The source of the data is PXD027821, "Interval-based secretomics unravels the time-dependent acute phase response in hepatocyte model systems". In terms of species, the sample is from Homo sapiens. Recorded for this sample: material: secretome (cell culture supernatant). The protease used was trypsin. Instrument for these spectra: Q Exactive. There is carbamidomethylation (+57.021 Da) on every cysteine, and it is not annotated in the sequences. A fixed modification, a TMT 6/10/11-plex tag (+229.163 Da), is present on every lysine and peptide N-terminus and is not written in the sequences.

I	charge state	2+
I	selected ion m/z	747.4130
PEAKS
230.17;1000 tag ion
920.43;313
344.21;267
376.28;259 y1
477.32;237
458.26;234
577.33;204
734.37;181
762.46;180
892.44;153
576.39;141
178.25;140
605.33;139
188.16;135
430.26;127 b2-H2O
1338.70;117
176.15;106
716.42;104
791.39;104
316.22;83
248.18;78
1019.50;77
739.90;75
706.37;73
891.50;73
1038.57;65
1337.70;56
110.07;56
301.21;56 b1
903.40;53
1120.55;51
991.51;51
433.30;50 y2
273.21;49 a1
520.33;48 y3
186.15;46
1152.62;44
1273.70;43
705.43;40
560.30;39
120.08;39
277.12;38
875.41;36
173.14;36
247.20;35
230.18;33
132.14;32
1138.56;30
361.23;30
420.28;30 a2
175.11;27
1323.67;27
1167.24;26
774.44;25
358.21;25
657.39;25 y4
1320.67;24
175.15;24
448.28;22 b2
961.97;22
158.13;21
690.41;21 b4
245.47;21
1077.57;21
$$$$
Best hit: AFELM(+15.99)HSGK
How sure: fairly confident, 90%
Modified residues: oxidation on M5; Monoisotopic mass: 1492.8114 Da; Share of listed intensity explained: 28%; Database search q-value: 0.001; Organism: Homo sapiens; Residues whose order the peaks leave open: E3-L4